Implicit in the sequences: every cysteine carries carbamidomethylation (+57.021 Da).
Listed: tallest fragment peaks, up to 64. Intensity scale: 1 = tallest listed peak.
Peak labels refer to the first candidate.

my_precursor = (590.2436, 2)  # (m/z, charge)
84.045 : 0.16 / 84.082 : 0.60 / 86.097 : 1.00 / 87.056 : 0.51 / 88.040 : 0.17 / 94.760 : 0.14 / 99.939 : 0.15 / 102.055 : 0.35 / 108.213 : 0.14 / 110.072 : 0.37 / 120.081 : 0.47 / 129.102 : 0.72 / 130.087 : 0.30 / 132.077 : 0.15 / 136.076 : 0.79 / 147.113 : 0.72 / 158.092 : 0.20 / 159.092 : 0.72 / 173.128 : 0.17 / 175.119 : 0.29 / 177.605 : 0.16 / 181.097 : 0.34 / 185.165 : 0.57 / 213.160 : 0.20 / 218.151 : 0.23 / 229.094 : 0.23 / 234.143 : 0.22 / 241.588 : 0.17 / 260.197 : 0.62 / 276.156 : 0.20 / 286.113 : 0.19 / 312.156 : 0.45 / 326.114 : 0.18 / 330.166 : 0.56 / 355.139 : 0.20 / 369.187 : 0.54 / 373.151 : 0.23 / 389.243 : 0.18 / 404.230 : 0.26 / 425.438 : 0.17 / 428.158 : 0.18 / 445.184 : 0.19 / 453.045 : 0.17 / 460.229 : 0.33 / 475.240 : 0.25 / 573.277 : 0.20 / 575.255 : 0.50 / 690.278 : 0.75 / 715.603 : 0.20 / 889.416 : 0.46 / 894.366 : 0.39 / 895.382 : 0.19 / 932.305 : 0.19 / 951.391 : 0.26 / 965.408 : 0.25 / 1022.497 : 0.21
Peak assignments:
ion	m/z
y_1 +R	175.119
y_5	460.229
y_6 +D	575.255
y_7 +D	690.278
y_9 +GF	894.366
y_10 +G	951.391
b_3 +GGN	229.094
b_4 +G	286.113
y_1-NH3	158.092
b_5-NH3	326.114
a_2	87.056
imm. D	88.040
imm. F	120.081
Top hit: GGNGGFDDNGGGR (99%)
Modifications: none
Intensity explained: 24%
Backbone bonds with an ion: 6 of 12
Measured neutral mass: 1178.473 Da
Residues the ladder does not order: G1-N3, G5-F6, N9-G12

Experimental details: Digestion was done with trypsin. Fragmented by HCD.